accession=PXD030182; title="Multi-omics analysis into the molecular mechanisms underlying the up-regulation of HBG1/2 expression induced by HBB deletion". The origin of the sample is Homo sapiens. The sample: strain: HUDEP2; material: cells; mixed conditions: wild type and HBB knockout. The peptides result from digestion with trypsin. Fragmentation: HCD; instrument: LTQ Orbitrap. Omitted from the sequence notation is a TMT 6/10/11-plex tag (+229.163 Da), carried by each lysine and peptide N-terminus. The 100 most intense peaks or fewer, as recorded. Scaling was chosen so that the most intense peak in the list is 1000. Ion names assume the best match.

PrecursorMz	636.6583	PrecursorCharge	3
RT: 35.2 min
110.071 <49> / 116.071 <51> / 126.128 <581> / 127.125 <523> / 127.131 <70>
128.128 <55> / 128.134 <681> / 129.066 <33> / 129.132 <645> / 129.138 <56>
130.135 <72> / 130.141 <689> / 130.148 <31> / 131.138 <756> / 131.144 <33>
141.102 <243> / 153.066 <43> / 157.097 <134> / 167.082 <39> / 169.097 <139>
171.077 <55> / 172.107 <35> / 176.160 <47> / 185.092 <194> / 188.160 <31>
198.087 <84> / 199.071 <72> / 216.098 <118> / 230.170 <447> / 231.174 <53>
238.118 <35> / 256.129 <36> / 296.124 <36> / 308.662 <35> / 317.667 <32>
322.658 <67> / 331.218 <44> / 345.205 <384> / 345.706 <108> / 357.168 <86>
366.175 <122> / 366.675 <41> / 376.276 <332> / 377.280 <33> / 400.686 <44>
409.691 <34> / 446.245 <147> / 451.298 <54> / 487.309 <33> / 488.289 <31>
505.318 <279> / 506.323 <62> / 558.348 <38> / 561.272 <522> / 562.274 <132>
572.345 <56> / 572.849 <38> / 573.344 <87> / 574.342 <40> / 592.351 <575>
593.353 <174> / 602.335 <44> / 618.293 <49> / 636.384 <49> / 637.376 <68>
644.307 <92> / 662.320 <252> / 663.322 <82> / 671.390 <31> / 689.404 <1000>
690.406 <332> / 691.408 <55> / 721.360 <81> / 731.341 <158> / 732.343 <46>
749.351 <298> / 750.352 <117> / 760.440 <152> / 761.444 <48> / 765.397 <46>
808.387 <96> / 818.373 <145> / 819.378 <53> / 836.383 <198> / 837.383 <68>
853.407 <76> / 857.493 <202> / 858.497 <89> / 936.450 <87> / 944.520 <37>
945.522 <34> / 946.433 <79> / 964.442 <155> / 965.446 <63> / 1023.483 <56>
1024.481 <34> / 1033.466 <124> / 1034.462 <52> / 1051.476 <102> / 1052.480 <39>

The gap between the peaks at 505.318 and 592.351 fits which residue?
The match is serine (S): gap 87.033, residue mass 87.032.

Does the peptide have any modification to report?
Nope.

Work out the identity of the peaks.
y4 689.404; tag reporter 131.138; tag reporter 130.141; tag reporter 128.134; tag reporter 129.132; tag reporter 126.128; y3 592.351; tag reporter 127.125; b3 561.272; tag ion 230.170; y4²⁺ 345.205; y1 376.276; y4 13C 690.406; b5 749.351; y2 505.318; b4 662.320; PA-CO internal 141.102; y6 857.493; b6 836.383; SP internal 185.092; y3 13C 593.353; b5-H2O 731.341; b7 964.442; y5 760.440; b2 446.245; b6-H2O 818.373; PA internal 169.097; SP-CO internal 157.097; b3 13C 562.274; b8-H2O 1033.466; SQ internal 216.098; b5 13C 750.352; y4²⁺ 13C 345.706; b8 1051.476; a6 808.387; b4-H2O 644.307; y6 13C 858.497; a7 936.450; SQ-H2O internal 198.087; b4 13C 663.322; a5 721.360; b7-H2O 946.433; tag reporter 130.135; tag reporter 127.131; b6 13C 837.383; b7 13C 965.446; y2 13C 506.323; tag reporter 129.138; a8 1023.483; y4 13C2 691.408; tag reporter 128.128; tag ion 13C 231.174; b6-H2O 13C 819.378; b8-H2O 13C 1034.462; y5 13C 761.444; b5-H2O 13C 732.343; b1 331.218; y3-H2O 574.342; b8 13C 1052.480; SP-H2O internal 167.082; y7 944.520; SPA internal 256.129; SPA-H2O internal 238.118; y7 13C 945.522; a8 13C 1024.481; tag reporter 131.144; y1 13C 377.280; y2-H2O 487.309; y4-H2O 671.390; tag reporter 130.148; y2-NH3 488.289

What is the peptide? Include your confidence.
1. TDDTSSQSPAPSEK - almost certain